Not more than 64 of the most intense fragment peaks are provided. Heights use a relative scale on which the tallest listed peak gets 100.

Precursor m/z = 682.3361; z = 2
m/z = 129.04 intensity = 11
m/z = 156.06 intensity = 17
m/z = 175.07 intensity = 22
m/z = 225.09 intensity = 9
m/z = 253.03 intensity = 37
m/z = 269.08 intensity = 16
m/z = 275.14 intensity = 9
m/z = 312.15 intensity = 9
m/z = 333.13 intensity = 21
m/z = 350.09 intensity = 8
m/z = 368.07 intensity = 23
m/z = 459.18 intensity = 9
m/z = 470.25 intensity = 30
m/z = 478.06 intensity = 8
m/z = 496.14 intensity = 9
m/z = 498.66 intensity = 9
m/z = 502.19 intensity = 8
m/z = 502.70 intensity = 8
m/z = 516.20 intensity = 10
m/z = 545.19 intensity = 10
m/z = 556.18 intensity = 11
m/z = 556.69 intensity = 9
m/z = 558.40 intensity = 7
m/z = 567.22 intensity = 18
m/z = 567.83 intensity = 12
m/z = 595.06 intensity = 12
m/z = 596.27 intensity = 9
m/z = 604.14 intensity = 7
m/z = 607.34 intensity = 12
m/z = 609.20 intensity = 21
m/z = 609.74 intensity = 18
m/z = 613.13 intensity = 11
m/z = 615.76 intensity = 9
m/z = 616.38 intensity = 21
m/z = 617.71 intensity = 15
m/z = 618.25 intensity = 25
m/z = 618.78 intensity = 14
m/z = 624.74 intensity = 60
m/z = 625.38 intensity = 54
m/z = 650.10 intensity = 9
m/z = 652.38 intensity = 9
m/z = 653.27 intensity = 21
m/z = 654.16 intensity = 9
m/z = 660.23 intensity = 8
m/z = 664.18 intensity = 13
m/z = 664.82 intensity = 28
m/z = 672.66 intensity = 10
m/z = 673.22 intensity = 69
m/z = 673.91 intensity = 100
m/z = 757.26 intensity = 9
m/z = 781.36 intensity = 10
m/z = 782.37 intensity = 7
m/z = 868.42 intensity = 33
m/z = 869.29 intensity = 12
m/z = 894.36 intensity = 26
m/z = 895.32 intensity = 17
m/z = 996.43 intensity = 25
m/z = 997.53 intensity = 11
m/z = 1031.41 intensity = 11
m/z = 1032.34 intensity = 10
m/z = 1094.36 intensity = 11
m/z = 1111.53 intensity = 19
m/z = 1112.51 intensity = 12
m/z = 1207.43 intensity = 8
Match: DHDKSKGHFHR
Estimated probability: 99%
Next best: n/a
Elemental formula: C58H86N22O17; Precursor error: +2.6 ppm; Matched intensity: 38%; Protein: Semenogelin-1 (SEMG1, P04279); Location: 115-125; Organism: Homo sapiens; Observed mass: 1362.658 Da
Fragment annotation:
ion	m/z
y1	175.07
a2	225.09
b2	253.03
y2	312.15
b3-H2O	350.09
b3	368.07
y3	459.18
b4-H2O	478.06
b4	496.14
y4	596.27
y10²⁺	624.74
y5	653.27
y5 13C	654.16
p-H2O²⁺	673.22
y6	781.36
y7	868.42
y7 13C	869.29
y8	996.43
y8 13C	997.53
y9	1111.53
y9 13C	1112.51

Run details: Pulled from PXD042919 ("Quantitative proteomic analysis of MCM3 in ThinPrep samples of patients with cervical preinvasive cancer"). Sample organism: Homo sapiens. Sample details: material: cervical cytology cells (ThinPrep liquid-based sample); method: Orbitrap Fusion Lumos, DDA. Proteins were proteolysed with trypsin. Low-resolution MS/MS; allow 0.5 m/z on fragment masses.